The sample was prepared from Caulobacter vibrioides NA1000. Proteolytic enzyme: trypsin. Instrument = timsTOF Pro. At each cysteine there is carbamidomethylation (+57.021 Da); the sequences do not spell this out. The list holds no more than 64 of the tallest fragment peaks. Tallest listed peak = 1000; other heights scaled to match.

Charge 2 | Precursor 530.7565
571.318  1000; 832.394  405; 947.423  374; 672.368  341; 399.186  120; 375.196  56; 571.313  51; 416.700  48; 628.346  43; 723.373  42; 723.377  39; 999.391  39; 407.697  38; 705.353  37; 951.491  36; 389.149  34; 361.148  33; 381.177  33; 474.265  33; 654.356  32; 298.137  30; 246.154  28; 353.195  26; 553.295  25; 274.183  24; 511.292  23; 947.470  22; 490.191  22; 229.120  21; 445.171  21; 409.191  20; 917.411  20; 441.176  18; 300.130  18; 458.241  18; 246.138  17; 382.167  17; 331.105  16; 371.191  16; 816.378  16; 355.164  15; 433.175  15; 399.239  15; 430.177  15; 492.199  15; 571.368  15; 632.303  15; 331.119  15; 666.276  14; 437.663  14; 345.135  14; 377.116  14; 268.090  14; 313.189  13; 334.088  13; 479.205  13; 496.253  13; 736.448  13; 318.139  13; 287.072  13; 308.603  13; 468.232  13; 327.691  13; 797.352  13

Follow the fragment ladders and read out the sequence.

The neutral mass is 1059.498 Da for the 2+ precursor at m/z 530.7565.

From a start of water plus a proton (19.018), the y ions read from the C-terminal end:
y2 246.154: +227.136 = a gap consistent with A + R, or L/I + N, or Q + V
y3 375.196: +129.042 = E
y4 474.265: +99.069 = V
y5 571.318: +97.053 = P
y6 672.368: +101.050 = T
y7 832.394: +160.026 = C(+57.02)
y8 947.423: +115.029 = D
Step from the final y ion to the whole peptide (MH+): 113.08 = L/I

b ions in order from the N-terminus, measured from a proton (1.007):
b2 229.120: +228.113 = a gap consistent with D + L/I, or E + V, or M + P
b3 389.149: +160.029 = C(+57.02)
b4 490.191: +101.042 = T

What the steps support is LDCTPVE{227.136}; they leave the rest open. Each L may be isoleucine.

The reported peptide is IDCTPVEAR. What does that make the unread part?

- AR: calculated 227.138, observed 227.136
Whole peptide: calculated 1059.502 Da, measured 1059.498.

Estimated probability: 0.99
Fragment matches:
246.154	y2
375.196	y3
474.265	y4
571.318	y5
672.368	y6
832.394	y7
416.700	y7++
947.423	y8
229.120	b2
389.149	b3
490.191	b4
654.356	y6-H2O
407.697	y7-H2O++
797.352	b7-H2O
361.148	a3